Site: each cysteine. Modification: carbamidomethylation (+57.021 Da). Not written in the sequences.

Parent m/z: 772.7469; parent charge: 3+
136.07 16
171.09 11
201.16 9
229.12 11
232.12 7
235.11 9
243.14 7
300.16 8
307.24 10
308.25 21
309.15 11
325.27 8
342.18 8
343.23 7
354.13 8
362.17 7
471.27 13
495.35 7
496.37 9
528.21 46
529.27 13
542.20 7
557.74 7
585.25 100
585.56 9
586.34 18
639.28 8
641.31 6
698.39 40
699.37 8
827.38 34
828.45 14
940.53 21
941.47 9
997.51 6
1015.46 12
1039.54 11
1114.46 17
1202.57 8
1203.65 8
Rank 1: VEALLDCTIVYVLEIGGPAAGR (99%)
Modifications: only the fixed ones
Precursor error: -0.3 ppm
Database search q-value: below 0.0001
Source protein: NifX (nifX, Q9KJL6)
Order taken from the database: V1-E2, L4-D6, C7-I9, P18-A20, G21-R22
Peak identities:
y2+ +GR: 232.12
y5+ +PAA: 471.27
y6+ +G: 528.21
y7+ +G: 585.25
y8+ +I: 698.39
y9+ +E: 827.38
y10+ +L: 940.53
y11+ +V: 1039.54
y12+ +Y: 1202.57
b2+ +VE: 229.12
b3+ +A: 300.16
b6+ +LLD: 641.31
b9+ +CTI: 1015.46
b10+ +V: 1114.46
b10++: 557.74
b11++ +Y: 639.28
b9-H2O+: 997.51
a2+: 201.16
Y immonium: 136.07
y6+ isotope: 529.27
y8+ isotope: 699.37
y9+ isotope: 828.45
y10+ isotope: 941.47
y12+ isotope: 1203.65

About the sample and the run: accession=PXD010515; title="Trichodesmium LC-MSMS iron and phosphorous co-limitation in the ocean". Taxonomy: Trichodesmium erythraeum IMS101. Conditions of this sample: strain: IMS101. The enzyme used for digestion was trypsin. MS instrument: Orbitrap Fusion. The fragment scans are low resolution (about ±0.5 m/z).